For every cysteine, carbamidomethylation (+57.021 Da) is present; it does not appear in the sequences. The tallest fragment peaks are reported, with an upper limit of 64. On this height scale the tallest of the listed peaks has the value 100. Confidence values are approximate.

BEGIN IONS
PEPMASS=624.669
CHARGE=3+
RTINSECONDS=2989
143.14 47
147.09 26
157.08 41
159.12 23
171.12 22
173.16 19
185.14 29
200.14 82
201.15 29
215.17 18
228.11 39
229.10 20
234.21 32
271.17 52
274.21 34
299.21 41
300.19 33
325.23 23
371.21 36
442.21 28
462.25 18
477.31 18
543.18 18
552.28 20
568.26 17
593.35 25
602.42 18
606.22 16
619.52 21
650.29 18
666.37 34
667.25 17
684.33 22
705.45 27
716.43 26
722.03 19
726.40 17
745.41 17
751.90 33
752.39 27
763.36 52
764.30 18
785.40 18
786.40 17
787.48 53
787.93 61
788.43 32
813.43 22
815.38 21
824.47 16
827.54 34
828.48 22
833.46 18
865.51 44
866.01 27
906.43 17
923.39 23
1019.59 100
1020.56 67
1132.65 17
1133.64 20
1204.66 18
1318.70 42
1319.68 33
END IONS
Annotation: 147.09 y1, 234.21 y2, 477.31 y4, 705.45 y6, 833.46 y7, 1019.59 y8, 1132.65 y9, 602.42 y10++, 1318.70 y11, 716.43 y12++, 751.90 y13++, 787.48 y14++, 865.51 y16++, 143.14 b2, 200.14 b3, 299.21 b4, 815.38 y7-H2O, 593.35 y10-H2O++, 159.12 W immonium, 1020.56 y8 13C, 1319.68 y11 13C
Hits: {"AAGVAAIDAIWQDLKDSK": "99%"}
Modified residues: none
Elemental formula: C83H134N22O27
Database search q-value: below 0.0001
Measured neutral mass: 1870.985 Da
Residues whose order the peaks leave open: D13-L14, K15-D16

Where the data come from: The sample was sourced from Nitrosopumilus maritimus SCM1. Conditions of this sample: strain: SCM1; material: whole cells; medium: trace metal clean medium with 1 mM ammonia. The digestion used trypsin. Instrument used: Orbitrap Fusion. Low-resolution MS/MS; allow 0.5 m/z on fragment masses.